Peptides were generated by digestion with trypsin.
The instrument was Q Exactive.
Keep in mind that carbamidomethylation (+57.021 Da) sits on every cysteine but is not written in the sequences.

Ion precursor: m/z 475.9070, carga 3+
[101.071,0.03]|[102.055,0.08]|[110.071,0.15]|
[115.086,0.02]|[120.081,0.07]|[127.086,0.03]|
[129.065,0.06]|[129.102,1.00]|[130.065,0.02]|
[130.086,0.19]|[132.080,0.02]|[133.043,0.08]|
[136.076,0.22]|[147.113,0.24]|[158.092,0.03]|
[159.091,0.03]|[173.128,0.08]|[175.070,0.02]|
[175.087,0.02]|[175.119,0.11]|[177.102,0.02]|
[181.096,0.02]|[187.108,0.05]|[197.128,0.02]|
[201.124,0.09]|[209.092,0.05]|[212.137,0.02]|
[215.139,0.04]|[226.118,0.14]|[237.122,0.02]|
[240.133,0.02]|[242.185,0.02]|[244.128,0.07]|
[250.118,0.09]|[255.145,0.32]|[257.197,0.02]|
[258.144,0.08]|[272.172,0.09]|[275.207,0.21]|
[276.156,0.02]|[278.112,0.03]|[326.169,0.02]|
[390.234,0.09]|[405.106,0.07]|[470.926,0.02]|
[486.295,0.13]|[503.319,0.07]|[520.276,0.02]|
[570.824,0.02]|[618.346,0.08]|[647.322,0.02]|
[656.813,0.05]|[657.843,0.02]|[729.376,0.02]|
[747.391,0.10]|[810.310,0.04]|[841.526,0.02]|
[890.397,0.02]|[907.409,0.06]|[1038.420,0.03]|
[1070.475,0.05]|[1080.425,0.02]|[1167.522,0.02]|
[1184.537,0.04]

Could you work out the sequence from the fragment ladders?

The precursor's neutral mass is 1424.699 Da, given m/z 475.9070 and charge 3+.

We read the y series from the C-terminus, starting from water plus a proton (19.018):
y1 147.113: +128.095 = K
y2 275.207: +128.094 = K
y3 390.234: +115.027 = D
y4 503.319: +113.085 = L/I
y5 618.346: +115.027 = D
y6 747.391: +129.045 = E
y7 907.409: +160.018 = C(+57.02)
y8 1070.475: +163.066 = Y
Final y -> MH+: 355.23 = a gap that this step does not resolve

Putting the steps together: <gap 355.23>YCEDLDKK. This is not a full sequence. Each L may be isoleucine.

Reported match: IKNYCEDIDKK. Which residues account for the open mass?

The gap of 355.23 is IKN, calculated 355.222.
Peptide mass: 1424.697 Da (calculated).

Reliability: 0.99
Peak annotations:
imm E	102.055
y1-H2O+	129.102
y1-NH3+	130.086
imm C(cam)	133.043
imm Y	136.076
y1+	147.113
y3-NH3++	187.108
b2+	242.185
y2-H2O+	257.197
y2+	275.207
y3+	390.234
int. CED	405.106
y4-NH3+	486.295
y4+	503.319
y5+	618.346
y10++	656.813
y6-H2O+	729.376
y6+	747.391
y7-NH3+	890.397
y7+	907.409
y8+	1070.475